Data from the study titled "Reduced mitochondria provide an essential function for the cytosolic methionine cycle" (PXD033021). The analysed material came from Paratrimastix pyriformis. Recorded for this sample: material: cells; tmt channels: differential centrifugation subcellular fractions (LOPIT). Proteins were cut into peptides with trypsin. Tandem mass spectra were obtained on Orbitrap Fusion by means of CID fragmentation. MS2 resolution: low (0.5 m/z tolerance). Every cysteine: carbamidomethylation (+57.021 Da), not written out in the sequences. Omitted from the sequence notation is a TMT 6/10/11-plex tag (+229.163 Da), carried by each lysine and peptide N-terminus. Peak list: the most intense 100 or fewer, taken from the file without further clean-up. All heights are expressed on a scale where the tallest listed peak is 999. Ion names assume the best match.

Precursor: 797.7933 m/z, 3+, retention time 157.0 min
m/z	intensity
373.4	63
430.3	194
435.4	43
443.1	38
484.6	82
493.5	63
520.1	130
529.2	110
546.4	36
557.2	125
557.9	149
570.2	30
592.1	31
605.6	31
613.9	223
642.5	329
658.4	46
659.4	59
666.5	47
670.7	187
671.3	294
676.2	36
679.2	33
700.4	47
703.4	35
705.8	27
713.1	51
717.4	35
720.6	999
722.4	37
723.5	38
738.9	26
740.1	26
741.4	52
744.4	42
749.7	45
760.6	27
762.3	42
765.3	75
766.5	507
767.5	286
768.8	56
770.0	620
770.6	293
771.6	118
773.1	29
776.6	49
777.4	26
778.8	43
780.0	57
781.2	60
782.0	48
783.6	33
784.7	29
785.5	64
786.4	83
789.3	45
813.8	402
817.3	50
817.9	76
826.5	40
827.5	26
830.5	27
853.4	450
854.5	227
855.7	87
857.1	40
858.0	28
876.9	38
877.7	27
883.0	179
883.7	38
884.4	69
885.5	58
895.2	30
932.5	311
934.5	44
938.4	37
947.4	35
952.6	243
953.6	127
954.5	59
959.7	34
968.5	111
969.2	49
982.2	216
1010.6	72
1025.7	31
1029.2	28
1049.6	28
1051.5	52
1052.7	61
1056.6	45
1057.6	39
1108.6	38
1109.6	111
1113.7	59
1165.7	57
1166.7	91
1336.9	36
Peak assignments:
y3 435.4
b11^2+ 613.9
b12^2+ 642.5
b5 658.4
b13^2+ 671.3
b14^2+ 720.6
y6 766.5
y6 isotope 767.5
b15^2+ 770.0
b16^2+ 813.8
y7 853.4
y7 isotope 854.5
b7 884.4
y8 952.6
y8 isotope 953.6
b8-17 968.5
y9 1051.5
b9 1056.6
y10 1108.6
b21^2+ 1109.6
b10 1113.7
y11 1165.7
Sequence: SANGVILTAGLGGVVSPAYFLR - very strong
Modifications: only the fixed ones; Formula: C107[13C]4H180N27[15N]O30; Calculated mass: 2390.3525 Da; Precursor error: +2.3 ppm; Bonds covered: 12 of 21; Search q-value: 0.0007; Source protein: 2'-phosphotransferase (PAPYR_717, A0ABQ8V0V5); Protein positions: 177-198; Organism: Paratrimastix pyriformis; Neutral mass: 2390.358 Da; Order not fixed by the main ion series: S1-V5, T8-A9, P17-Y19, F20-L21